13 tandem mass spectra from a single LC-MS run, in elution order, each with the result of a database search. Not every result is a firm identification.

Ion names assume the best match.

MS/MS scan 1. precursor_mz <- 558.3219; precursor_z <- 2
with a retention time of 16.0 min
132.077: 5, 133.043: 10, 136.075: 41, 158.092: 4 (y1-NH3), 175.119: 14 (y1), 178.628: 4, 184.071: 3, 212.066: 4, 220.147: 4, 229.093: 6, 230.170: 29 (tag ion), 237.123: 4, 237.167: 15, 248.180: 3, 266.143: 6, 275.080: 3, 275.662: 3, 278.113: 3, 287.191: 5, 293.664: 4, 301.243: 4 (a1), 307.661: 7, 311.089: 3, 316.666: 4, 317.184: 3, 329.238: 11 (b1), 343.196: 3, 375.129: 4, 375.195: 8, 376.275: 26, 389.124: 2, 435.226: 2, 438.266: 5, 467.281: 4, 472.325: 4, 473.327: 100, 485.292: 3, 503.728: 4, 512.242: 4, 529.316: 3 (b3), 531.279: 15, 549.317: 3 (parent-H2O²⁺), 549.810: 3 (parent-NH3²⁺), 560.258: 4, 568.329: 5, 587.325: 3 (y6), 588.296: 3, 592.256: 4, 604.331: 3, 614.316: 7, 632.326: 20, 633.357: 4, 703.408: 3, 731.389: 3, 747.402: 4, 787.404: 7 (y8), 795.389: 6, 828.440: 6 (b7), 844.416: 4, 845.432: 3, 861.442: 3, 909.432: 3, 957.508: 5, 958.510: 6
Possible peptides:
1. [TMT6plex]-VAENAGGLR, toss-up

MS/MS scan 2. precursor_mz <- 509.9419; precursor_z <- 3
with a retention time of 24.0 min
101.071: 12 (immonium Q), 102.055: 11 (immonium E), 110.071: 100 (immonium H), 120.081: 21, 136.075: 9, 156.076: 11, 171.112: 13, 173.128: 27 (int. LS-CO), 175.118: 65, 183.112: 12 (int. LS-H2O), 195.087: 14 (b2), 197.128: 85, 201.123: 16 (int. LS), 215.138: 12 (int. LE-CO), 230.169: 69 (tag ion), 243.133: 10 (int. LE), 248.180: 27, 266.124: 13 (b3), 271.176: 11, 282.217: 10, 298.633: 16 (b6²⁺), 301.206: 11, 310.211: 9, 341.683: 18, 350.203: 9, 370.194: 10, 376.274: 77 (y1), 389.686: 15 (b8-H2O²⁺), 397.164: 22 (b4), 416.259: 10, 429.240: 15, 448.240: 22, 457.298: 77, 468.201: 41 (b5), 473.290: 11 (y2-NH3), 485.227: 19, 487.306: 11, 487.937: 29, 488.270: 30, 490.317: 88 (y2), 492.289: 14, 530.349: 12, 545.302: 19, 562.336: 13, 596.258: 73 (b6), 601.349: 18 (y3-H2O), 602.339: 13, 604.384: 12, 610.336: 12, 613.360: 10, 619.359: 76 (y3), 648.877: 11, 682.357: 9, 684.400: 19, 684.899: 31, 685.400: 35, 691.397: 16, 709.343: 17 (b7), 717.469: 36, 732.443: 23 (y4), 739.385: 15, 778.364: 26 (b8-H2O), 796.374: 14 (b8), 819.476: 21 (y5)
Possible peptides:
1. HGAMAQLSLENK[TMT6plex], near certain
PTMs: a TMT 6/10/11-plex tag on K12; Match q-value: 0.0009

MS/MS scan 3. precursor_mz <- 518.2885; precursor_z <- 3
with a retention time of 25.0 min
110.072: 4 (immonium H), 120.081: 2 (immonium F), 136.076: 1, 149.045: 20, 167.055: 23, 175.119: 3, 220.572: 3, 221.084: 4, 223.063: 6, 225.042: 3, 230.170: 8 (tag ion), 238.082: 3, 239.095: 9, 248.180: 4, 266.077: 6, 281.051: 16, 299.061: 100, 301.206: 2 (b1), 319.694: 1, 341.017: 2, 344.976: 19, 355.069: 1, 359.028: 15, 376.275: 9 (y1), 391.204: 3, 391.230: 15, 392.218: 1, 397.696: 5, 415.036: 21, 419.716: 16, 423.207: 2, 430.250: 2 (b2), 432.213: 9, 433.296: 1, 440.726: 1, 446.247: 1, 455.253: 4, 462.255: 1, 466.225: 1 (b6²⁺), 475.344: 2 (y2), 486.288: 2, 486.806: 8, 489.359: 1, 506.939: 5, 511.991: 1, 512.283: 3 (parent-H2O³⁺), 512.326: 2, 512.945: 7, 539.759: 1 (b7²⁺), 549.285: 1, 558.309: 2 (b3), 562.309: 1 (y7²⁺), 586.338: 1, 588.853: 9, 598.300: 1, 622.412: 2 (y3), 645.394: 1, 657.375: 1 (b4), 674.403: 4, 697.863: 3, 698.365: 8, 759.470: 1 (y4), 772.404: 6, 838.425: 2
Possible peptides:
1. [TMT6plex]-AEQVDHFVK[TMT6plex] + a sodium ion in place of a proton (+21.982 Da) (site open), toss-up

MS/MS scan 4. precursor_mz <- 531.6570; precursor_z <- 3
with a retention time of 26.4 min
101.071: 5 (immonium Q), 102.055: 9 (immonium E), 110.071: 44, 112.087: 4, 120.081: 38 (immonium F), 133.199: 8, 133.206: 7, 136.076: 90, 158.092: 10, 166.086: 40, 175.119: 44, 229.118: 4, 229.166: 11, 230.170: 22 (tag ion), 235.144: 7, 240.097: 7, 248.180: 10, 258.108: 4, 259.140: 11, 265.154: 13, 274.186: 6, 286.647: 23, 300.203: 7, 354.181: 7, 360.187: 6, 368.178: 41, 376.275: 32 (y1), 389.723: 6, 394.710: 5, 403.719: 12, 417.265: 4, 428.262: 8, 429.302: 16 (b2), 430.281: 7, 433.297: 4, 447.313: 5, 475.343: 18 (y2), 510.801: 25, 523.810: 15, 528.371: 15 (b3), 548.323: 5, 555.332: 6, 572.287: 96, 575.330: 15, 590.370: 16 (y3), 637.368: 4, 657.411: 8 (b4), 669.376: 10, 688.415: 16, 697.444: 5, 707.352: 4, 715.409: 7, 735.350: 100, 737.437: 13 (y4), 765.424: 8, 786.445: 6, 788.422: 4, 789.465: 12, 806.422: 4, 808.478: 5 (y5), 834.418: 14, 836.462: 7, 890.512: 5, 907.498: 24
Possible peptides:
1. K[TMT6plex]AVEQAFDVK[TMT6plex], very likely
PTMs: a TMT 6/10/11-plex tag on K1 and a TMT 6/10/11-plex tag on K10; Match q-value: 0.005

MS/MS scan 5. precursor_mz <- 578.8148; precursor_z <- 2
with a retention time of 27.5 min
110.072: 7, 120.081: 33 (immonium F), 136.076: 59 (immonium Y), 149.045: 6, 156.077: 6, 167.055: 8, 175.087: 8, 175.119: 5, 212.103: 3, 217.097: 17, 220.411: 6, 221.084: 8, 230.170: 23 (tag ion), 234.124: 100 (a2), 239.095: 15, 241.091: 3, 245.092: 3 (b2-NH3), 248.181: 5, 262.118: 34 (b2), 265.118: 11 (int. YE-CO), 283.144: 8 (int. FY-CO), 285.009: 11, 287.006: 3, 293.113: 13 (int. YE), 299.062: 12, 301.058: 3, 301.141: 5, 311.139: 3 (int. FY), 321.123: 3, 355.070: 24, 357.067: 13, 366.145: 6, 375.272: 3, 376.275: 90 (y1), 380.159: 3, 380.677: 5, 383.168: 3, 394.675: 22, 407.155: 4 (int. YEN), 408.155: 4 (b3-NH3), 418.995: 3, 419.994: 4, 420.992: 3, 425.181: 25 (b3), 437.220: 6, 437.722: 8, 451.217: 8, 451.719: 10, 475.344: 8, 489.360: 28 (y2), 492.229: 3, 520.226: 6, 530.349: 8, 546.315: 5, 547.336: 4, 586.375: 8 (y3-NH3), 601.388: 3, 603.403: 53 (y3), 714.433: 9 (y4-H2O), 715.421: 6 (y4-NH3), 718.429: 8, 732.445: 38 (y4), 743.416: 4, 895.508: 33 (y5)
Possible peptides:
1. NFYENLK[TMT6plex], near certain
PTMs: a TMT 6/10/11-plex tag on K7; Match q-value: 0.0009

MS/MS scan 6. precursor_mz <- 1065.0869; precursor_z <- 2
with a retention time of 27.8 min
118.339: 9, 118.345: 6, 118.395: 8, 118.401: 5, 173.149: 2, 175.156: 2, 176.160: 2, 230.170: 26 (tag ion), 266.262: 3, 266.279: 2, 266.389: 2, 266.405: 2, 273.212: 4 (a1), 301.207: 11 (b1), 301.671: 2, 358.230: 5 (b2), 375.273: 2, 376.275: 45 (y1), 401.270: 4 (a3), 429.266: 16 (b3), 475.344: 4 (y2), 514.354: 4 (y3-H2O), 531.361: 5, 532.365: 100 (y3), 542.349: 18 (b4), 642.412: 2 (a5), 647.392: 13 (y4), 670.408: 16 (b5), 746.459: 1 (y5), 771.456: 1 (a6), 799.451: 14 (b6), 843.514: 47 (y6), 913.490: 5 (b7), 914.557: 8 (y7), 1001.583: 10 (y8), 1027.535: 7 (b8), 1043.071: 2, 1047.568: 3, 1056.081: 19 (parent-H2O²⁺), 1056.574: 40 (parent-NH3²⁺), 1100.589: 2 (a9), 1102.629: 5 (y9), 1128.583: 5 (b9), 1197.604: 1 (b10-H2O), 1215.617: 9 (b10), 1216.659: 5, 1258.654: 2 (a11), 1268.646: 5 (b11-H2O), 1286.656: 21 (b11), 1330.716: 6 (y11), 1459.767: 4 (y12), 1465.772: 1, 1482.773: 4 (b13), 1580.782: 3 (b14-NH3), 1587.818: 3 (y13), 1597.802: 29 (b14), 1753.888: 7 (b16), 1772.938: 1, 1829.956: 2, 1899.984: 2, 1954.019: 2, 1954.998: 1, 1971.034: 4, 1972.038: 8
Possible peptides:
1. [TMT6plex]-AGALQENNTSAPVN[Deamidated]GVK[TMT6plex], near certain
PTMs: a TMT 6/10/11-plex tag on the N-terminus, deamidation on N14 and a TMT 6/10/11-plex tag on K17; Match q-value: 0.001

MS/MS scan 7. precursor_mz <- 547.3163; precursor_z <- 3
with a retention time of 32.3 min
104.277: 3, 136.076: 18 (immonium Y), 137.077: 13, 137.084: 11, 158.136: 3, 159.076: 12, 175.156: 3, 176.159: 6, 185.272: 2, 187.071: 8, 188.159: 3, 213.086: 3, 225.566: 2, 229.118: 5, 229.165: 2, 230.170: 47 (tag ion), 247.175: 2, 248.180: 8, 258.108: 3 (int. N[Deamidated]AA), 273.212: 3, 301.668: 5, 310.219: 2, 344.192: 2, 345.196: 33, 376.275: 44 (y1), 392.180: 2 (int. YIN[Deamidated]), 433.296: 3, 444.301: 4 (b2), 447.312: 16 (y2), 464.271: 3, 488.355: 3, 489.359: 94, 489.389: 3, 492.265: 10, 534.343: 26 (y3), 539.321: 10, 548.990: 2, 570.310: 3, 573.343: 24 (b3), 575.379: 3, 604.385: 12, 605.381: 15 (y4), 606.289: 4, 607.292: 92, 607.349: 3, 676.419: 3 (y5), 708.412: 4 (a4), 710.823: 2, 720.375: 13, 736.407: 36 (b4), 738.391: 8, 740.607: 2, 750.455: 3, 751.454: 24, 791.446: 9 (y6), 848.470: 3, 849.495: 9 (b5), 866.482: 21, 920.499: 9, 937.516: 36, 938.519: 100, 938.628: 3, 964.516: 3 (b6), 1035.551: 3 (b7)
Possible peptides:
1. [TMT6plex]-TIEYIN[Deamidated]AASAK[TMT6plex], near certain
PTMs: a TMT 6/10/11-plex tag on the N-terminus, deamidation on N6 and a TMT 6/10/11-plex tag on K11; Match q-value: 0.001

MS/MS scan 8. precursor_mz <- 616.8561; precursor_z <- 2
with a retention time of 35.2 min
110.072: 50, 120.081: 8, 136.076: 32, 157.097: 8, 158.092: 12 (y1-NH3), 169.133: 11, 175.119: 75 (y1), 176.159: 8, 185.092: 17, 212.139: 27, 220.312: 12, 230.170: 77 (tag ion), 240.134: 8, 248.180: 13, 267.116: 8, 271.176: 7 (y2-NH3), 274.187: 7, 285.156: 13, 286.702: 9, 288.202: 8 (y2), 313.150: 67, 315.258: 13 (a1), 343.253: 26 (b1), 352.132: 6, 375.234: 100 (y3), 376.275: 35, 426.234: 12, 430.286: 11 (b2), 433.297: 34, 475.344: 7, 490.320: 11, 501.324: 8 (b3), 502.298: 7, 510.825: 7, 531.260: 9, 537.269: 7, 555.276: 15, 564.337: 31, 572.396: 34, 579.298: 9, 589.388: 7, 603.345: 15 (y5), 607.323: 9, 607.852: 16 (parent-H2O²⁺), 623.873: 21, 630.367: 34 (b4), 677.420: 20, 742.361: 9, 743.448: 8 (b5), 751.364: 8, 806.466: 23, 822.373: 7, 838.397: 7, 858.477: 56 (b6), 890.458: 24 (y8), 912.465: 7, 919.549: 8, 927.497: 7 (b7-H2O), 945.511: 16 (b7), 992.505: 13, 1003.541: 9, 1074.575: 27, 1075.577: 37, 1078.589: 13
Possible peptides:
1. [TMT6plex]-LSAELDSIR, near certain
PTMs: a TMT 6/10/11-plex tag on the N-terminus; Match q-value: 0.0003

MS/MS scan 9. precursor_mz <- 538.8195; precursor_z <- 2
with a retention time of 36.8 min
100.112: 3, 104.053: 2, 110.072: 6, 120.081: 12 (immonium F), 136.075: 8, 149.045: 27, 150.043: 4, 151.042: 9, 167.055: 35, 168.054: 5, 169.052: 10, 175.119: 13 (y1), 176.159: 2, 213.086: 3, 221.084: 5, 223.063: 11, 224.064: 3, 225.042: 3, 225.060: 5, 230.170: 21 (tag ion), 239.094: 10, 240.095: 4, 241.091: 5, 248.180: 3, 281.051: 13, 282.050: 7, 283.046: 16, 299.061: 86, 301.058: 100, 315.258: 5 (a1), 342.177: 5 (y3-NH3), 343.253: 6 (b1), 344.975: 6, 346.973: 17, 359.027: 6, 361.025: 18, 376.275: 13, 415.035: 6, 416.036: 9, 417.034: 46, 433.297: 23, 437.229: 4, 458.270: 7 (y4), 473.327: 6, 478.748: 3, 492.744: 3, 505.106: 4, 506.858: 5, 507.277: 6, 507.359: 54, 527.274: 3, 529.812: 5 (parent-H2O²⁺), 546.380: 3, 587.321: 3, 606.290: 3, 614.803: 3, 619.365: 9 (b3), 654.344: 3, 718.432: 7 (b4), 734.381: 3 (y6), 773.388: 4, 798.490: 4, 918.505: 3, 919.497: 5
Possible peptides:
1. [TMT6plex]-LFEVPSR, toss-up

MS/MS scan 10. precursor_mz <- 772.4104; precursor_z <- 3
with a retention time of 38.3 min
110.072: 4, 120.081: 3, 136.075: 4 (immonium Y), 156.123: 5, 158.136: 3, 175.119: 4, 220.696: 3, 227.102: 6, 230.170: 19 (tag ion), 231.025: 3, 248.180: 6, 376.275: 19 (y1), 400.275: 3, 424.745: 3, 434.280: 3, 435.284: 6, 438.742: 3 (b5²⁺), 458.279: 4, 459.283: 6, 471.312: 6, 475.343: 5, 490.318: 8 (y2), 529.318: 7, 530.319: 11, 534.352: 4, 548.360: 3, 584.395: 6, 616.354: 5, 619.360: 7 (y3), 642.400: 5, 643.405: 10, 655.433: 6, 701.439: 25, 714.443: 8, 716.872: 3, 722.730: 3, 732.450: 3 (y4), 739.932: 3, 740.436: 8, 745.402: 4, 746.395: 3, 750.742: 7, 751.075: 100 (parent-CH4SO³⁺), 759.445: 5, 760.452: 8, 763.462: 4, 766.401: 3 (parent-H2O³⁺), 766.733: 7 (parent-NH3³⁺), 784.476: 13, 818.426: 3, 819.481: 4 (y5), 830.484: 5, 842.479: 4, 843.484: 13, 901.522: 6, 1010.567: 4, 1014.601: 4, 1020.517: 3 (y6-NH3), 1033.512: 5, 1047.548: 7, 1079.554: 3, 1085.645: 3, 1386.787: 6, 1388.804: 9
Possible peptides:
1. [TMT6plex]-YTRPEM[Oxidation]AALW[Dioxidation]SLENK[TMT6plex], toss-up

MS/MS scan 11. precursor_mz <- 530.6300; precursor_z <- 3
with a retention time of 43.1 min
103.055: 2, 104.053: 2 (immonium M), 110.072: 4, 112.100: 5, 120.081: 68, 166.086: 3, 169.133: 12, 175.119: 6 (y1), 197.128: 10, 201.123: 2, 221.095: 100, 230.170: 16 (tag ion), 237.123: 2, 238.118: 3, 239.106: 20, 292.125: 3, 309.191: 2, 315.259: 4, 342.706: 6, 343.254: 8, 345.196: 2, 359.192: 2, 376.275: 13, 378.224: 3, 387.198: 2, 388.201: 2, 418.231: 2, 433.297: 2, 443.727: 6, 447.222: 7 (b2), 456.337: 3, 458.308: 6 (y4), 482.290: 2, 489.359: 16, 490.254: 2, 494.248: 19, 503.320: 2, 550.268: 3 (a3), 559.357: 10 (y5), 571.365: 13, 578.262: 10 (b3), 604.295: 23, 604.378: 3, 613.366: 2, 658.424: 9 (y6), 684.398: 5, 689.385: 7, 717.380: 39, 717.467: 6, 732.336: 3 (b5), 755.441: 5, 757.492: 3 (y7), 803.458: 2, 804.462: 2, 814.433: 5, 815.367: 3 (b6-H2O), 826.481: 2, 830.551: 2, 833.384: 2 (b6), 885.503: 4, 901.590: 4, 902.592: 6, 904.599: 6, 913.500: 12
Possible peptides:
1. [TMT6plex]-GC[Carbamidomethyl]MPGTVVTGILR, very likely
PTMs: a TMT 6/10/11-plex tag on the N-terminus and carbamidomethylation on C2; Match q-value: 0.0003

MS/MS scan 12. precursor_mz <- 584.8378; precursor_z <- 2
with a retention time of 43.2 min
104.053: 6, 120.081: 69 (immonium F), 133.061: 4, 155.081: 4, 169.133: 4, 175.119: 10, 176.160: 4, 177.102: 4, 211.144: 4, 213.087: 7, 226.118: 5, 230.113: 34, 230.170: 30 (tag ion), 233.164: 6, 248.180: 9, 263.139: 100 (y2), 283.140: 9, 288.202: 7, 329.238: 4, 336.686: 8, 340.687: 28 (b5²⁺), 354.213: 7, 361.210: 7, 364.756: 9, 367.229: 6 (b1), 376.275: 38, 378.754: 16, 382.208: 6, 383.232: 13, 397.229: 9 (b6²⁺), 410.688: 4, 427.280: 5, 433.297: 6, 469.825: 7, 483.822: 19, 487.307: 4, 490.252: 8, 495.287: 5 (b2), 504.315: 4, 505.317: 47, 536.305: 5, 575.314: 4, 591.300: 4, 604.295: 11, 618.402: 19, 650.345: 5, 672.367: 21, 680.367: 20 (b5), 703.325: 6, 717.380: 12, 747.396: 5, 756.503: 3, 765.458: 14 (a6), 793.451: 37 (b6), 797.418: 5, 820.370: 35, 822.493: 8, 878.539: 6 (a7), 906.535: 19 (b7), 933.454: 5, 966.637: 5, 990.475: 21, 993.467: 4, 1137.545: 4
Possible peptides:
1. [TMT6plex]-HQAGGLLPF, very likely
PTMs: a TMT 6/10/11-plex tag on the N-terminus; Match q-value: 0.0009

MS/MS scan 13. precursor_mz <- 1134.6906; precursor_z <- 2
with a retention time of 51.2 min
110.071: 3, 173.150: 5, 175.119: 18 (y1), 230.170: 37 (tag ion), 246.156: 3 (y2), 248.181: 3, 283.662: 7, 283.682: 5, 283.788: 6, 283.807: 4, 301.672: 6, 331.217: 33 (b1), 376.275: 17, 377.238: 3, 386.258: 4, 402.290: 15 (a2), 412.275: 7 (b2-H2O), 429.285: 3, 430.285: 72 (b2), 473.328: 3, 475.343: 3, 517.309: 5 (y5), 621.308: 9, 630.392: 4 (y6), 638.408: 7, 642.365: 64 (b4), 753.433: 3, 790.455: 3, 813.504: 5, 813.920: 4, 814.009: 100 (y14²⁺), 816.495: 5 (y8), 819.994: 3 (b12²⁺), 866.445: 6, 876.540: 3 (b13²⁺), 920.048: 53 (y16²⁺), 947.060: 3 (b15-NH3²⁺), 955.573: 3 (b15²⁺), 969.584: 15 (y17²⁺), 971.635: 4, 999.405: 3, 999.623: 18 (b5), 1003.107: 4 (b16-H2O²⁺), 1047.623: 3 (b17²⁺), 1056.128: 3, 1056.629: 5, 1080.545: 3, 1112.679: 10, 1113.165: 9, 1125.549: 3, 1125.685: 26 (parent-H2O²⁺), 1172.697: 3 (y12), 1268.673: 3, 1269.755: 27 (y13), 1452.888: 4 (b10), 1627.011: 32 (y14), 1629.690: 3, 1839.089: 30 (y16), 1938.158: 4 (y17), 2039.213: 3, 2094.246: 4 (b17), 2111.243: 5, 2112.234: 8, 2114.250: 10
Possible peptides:
1. [TMT6plex]-TVPDK[TMT6plex]PGSLVSVLGTIAR, near certain
PTMs: a TMT 6/10/11-plex tag on the N-terminus and a TMT 6/10/11-plex tag on K5; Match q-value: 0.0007

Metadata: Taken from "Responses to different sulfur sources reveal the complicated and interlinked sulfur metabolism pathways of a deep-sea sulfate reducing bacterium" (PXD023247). Sample from Oceanidesulfovibrio marinus. The sample: run type: fraction series; strain: CS1; material: cells. The digest was prepared with trypsin. Data were collected with HCD fragmentation on Q Exactive Plus.